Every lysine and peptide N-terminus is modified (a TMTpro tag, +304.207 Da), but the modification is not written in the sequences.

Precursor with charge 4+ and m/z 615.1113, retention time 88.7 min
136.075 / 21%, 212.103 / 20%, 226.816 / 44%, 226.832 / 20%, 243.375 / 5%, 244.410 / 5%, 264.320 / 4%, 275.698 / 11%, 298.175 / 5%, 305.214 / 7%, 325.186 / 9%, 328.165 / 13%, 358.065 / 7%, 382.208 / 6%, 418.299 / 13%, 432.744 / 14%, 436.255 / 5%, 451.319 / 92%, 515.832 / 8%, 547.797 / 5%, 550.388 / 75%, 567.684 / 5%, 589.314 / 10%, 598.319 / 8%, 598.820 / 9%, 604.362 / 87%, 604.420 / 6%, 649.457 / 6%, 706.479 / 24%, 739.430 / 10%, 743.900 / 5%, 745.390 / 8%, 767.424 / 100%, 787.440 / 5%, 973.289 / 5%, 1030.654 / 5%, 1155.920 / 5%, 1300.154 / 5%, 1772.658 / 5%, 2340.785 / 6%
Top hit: IADYPFTTLTPNLGVVK
ID confidence: high, 99%
Not ruled out: none
Modifications: only the fixed ones | Chemical formula: C103[13C]14H187N21[15N]4O31 | Cleavages seen: 8 of 16 | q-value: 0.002 | Organism: Bdellovibrio bacteriovorus
Matched peaks: 136.08 (imm Y); 212.10 (int(PN)); 275.70 (y2++); 305.21 (whole tag); 325.19 (int(PNL)); 382.21 (int(PNLG)); 418.30 (b1+); 451.32 (y1+); 515.83 (y7++); 550.39 (y2+); 604.36 (b3+); 649.46 (y3+); 706.48 (y4+); 739.43 (a4+); 767.42 (b4+); 1030.65 (y7+)

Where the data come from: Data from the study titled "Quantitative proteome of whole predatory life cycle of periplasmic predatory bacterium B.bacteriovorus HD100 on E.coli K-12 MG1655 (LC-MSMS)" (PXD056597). Sample species: Bdellovibrio bacteriovorus HD100. Protease for the digest: trypsin. Instrument = Orbitrap Fusion Lumos.